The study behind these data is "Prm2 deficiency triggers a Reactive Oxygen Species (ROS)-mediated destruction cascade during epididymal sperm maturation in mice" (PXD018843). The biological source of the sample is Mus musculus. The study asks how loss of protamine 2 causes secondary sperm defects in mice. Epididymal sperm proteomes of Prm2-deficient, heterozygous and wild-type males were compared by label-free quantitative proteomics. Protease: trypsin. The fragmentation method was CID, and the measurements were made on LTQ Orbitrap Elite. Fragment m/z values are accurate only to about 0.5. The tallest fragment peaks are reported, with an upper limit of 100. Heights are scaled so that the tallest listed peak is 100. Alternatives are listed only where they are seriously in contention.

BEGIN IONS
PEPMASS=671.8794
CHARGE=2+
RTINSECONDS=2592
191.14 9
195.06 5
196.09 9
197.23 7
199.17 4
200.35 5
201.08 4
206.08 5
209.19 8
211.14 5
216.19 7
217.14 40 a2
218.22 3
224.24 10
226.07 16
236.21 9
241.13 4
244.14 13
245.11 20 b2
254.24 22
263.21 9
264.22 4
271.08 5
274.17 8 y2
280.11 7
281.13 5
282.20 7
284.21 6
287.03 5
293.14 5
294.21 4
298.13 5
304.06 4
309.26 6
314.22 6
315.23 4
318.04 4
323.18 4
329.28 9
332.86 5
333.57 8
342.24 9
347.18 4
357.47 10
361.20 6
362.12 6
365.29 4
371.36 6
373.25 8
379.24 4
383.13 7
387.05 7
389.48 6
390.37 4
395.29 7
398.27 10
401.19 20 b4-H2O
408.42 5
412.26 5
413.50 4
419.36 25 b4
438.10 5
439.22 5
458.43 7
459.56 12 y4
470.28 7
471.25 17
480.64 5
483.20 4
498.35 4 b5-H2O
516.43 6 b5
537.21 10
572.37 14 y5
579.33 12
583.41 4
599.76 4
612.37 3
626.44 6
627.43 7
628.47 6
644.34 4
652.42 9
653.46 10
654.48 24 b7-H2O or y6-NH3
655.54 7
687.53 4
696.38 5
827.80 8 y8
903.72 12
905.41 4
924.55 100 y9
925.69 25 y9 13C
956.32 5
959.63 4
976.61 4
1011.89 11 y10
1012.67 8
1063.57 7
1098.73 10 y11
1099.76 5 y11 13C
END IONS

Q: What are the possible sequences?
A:
1. FPSSPGVVIQGVR | very strong

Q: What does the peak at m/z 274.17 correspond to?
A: The ion at m/z 274.17 is y2, corresponding to the last 2 residues (VR), charge 1+.

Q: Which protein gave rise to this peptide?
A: Protein STPG3 (Stpg3, A2RSX4), residues 281 to 293.